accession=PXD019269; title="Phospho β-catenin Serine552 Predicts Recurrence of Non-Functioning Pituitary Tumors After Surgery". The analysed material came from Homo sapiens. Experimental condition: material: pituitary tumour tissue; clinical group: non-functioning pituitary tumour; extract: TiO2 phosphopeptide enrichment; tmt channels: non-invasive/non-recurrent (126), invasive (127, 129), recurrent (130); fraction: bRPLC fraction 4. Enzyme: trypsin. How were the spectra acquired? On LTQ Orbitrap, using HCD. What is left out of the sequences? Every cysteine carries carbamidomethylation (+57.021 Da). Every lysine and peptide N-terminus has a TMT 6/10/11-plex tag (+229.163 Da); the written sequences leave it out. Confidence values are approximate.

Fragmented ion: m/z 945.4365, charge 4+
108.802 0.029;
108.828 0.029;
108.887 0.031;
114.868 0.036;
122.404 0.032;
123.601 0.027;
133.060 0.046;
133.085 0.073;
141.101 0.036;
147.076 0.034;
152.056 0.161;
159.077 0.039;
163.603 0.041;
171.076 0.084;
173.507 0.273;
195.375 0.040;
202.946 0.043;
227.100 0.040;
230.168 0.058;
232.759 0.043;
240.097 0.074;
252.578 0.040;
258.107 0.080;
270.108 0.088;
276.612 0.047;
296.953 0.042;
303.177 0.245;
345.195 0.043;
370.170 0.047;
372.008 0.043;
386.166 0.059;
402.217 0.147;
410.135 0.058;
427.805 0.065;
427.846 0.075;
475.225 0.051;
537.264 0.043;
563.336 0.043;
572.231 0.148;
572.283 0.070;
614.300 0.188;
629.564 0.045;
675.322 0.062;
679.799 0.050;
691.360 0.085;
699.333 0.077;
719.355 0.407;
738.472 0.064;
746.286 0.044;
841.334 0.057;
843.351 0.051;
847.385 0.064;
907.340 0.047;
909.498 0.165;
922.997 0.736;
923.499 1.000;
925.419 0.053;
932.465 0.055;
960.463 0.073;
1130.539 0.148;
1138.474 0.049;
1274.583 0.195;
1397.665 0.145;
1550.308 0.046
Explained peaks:
m/z 303.18: y2+
m/z 475.23: y4+
m/z 847.39: y8+
m/z 1130.54: y11+
m/z 614.30: y12++
m/z 1397.67: y14+
m/z 699.33: y14++
m/z 402.22: b2+
m/z 572.28: b4+
m/z 719.36: b5+
m/z 960.46: b8+
m/z 1274.58: b11+
m/z 691.36: a5+
m/z 932.47: a8+
m/z 270.11: internal-PGD
m/z 370.17: internal-P(+15.99)GAQ
m/z 386.17: internal-AQGE
m/z 230.17: whole tag
What it could be:
- GDP(+15.99)GFP(+15.99)GAQGEPGSQGEPGDP(+15.99)GLP(+15.99)GPP(+15.99)GLSIGDGDQR (confidence 0.15)
- GDP(+15.99)GFP(+15.99)GAQGEP(+15.99)GSQGEPGDPGLP(+15.99)GPP(+15.99)GLSIGDGDQR (confidence 0.10)
- GDP(+15.99)GFP(+15.99)GAQGEPGSQGEP(+15.99)GDPGLP(+15.99)GPP(+15.99)GLSIGDGDQR (confidence 0.10)
The site of the modification is ambiguous.